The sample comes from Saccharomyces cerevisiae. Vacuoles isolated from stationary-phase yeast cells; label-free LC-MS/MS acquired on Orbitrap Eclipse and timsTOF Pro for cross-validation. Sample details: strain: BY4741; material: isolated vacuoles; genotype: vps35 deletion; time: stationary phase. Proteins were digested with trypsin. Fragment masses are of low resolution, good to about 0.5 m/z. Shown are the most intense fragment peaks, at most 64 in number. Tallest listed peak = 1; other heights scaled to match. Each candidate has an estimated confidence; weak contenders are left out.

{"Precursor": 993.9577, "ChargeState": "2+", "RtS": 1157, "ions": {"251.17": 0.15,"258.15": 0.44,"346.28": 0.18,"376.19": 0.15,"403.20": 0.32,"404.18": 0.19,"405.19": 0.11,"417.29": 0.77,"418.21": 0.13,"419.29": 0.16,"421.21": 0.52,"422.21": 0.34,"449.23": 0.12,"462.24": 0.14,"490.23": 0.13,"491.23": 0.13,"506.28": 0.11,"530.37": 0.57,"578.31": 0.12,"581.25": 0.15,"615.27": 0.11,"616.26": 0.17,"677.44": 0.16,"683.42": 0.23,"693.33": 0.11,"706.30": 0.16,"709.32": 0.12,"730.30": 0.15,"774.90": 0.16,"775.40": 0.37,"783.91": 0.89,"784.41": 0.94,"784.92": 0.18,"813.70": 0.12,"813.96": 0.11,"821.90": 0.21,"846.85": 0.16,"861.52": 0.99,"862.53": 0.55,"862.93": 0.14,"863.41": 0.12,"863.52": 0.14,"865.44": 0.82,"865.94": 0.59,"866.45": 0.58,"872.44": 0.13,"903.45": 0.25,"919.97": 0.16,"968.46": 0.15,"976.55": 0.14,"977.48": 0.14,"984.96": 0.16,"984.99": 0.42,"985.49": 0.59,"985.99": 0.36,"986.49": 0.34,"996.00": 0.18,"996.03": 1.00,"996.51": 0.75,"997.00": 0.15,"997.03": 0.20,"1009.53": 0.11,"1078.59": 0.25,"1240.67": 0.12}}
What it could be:
- QEYPDNYTDPSFIELR	99%
PTMs: none
Elemental formula: C89H127N21O31
Monoisotopic mass: 1985.9007 Da
Matched intensity: 39%
Bonds covered: 8 of 15
Species: Saccharomyces cerevisiae
Neutral mass: 1985.901 Da
Order not fixed by the main ion series: Q1-E2, P4-N6, Y7-T8, P10-S11, E14-R16
Annotated peaks:
258.15	b2
403.20	b3-18
417.29	y3
418.21	y3 iso1
421.21	b3
490.23	a4
530.37	y4
615.27	b5-18
616.26	b5-17
677.44	y5
730.30	b6-17
783.91	y13(2+)
861.52	y7
862.53	y7 iso1
865.44	y14(2+)
976.55	y8
984.99	precursor-18(2+)
1240.67	y10